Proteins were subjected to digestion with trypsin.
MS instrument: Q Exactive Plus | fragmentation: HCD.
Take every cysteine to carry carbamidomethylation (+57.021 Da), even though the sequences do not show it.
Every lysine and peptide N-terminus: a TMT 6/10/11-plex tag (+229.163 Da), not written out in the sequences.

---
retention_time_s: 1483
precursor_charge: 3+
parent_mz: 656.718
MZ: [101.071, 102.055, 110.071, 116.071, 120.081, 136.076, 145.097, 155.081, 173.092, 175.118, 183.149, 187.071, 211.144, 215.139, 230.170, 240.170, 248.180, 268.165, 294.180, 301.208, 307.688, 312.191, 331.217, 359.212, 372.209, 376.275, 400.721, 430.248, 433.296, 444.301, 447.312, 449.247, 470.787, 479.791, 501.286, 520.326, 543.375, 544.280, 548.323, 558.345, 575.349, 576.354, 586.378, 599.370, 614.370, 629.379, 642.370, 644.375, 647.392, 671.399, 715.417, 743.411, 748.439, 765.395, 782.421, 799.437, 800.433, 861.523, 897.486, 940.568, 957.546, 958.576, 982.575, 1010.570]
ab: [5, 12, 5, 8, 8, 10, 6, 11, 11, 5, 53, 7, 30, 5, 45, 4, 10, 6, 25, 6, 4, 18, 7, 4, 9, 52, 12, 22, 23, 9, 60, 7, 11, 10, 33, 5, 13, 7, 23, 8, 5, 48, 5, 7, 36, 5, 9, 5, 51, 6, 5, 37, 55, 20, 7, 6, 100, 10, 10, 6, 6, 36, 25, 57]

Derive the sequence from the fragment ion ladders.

A neutral mass of 1967.132 Da follows from the precursor at m/z 656.718 with charge 3+.

Beginning at water plus a proton (19.018), read the y ions from the C-terminus:
y1 376.275: +357.257 = K(+229.16)
y2 447.312: +71.037 = A
y3 576.354: +129.042 = E
y4 647.392: +71.038 = A
y5 748.439: +101.047 = T
y6 861.523: +113.084 = L/I
y7 958.576: +97.053 = P
Gap from the last y ion to MH+: 1009.56 = a stretch of undetermined residues

Reading from the N-terminal end, the b series starts at a proton (1.007):
b1 301.208: +300.201 = A with the terminal +229.16
b2 430.248: +129.040 = E
b3 501.286: +71.038 = A
b4 614.370: +113.084 = L/I
b5 743.411: +129.041 = E
b6 800.433: +57.022 = G
b7 897.486: +97.053 = P
b8 1010.570: +113.084 = L/I

So the match is AEALEGPLPLTAEAK, and its mass works out to 1967.134 Da. These steps cannot tell L from I.

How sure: 99%
Identified fragments: 102.055 imm E, 145.097 int(TA-CO), 155.081 int(GP), 173.092 int(TA), 183.149 int(PL-CO), 187.071 int(EG), 211.144 int(PL), 215.139 int(LT), 230.170 intact tag, 268.165 int(GPL), 294.180 int(PLT-H2O), 301.208 b1, 312.191 int(PLT), 376.275 y1, 430.248 b2, 447.312 y2, 470.787 y7-H2O 2+, 479.791 y7 2+, 501.286 b3, 558.345 y3-H2O, 576.354 y3, 586.378 a4, 614.370 b4, 629.379 y4-H2O, 647.392 y4, 715.417 a5, 743.411 b5, 748.439 y5, 782.421 b6-H2O, 800.433 b6, 861.523 y6, 897.486 b7, 940.568 y7-H2O, 958.576 y7, 982.575 a8, 1010.570 b8